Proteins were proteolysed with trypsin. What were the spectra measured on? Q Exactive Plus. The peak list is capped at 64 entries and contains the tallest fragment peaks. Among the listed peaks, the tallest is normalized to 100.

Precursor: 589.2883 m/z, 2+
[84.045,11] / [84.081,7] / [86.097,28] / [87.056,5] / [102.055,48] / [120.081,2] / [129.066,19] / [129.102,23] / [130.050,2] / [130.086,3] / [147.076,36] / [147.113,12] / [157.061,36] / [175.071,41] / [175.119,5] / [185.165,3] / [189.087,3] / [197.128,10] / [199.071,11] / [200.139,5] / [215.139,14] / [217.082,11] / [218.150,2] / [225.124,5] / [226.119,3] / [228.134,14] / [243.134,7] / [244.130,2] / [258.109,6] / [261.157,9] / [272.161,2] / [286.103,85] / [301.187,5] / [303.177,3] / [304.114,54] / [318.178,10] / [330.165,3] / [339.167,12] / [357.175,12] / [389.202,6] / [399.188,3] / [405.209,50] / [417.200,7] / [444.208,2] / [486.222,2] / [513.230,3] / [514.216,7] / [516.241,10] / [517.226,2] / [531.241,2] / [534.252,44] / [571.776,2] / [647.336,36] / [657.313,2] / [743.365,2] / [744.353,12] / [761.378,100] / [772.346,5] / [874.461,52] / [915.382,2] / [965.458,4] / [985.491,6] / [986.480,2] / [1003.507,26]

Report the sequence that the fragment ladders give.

Precursor neutral mass is 1176.562 Da (m/z 589.2883, charge state 2+).

y-ion ladder, read starting at the C-terminus, from H2O plus a proton (19.018):
y1 147.113: +128.095 = K
y2 261.157: +114.044 = N
y3 318.178: +57.021 = G
y4 405.209: +87.031 = S
y5 534.252: +129.043 = E
y6 647.336: +113.084 = L/I
y7 761.378: +114.042 = N
y8 874.461: +113.083 = L/I
y9 1003.507: +129.046 = E
From the last y ion to the whole peptide (MH+): 174.06 = perhaps S + S

From a start of one proton (1.007), the b ions read from the N-terminal end:
b2 175.071: +174.064 = perhaps S + S
b3 304.114: +129.043 = E
b4 417.200: +113.086 = L/I
b5 531.241: +114.041 = N

Sequence with mass gaps: [gap 174.064]ELNLESGNK. Each L may be isoleucine.

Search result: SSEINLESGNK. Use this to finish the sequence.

SS accounts for the 174.064 gap (calc. 174.064).
Peptide mass: 1176.562 Da (calculated).

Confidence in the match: 99%
Peak assignments: 84.05 is immonium E-H2O; 84.08 is immonium K-NH3; 86.10 is immonium L/I; 87.06 is immonium N; 102.06 is immonium E; 129.10 is y1-H2O; 130.09 is y1-NH3; 147.08 is a2; 147.11 is y1; 157.06 is b2-H2O; 175.07 is b2; 189.09 is int SE-CO; 199.07 is int SE-H2O; 200.14 is int IN-CO; 215.14 is int EI-CO; 217.08 is int SE; 225.12 is int EI-H2O; 228.13 is int IN; 243.13 is int EI; 244.13 is y2-NH3; 261.16 is y2; 286.10 is b3-H2O; 304.11 is b3; 318.18 is y3; 330.17 is int SEI; 339.17 is int EIN-H2O; 357.18 is int EIN; 389.20 is a4; 399.19 is b4-H2O; 405.21 is y4; 417.20 is b4; 444.21 is int SEIN; 513.23 is b5-H2O; 514.22 is b5-NH3; 516.24 is y5-H2O; 517.23 is y5-NH3; 531.24 is b5; 534.25 is y5; 647.34 is y6; 743.37 is y7-H2O; 744.35 is y7-NH3; 761.38 is y7; 874.46 is y8; 985.49 is y9-H2O; 986.48 is y9-NH3; 1003.51 is y9